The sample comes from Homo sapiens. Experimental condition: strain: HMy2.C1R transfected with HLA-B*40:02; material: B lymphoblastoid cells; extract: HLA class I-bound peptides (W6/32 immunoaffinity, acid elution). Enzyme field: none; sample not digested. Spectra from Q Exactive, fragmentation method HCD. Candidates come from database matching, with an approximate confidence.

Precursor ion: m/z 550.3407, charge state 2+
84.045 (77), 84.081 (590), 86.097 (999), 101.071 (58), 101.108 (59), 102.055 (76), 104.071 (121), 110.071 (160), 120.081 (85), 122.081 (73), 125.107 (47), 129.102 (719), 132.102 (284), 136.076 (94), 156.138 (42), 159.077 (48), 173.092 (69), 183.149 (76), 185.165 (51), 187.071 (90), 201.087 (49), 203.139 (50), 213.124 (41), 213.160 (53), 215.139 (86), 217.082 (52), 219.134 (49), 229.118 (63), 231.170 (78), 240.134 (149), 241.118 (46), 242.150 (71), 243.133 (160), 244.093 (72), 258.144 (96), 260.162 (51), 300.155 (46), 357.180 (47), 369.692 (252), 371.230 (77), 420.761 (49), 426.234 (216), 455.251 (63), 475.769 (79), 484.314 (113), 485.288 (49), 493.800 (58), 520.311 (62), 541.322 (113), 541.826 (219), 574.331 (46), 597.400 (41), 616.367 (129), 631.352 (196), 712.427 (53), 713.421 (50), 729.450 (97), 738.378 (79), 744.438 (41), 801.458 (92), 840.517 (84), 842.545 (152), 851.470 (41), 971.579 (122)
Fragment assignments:
ion	m/z
y1	132.102
y2	260.162
y6	729.450
y7	842.545
y8	971.579
b2	258.144
b3	371.230
b6	712.427
b7	840.517
b7 2+	420.761
y2-H2O	242.150
y2-NH3	243.133
y4-NH3	484.314
y5-NH3	597.400
b2-H2O	240.134
b2-NH3	241.118
a1	101.108
precursor-NH3 2+	541.826
immonium E-H2O	84.045
immonium K-NH3	84.081
immonium L/I	86.097
immonium Q	101.071
immonium E	102.055
Likeliest peptide: KEIDLLKQL (98%)
Modified residues: none
Explained intensity: 49%
Bonds covered: 6 of 8
Neutral mass: 1098.667 Da
Residues the ladder does not order: D4-L6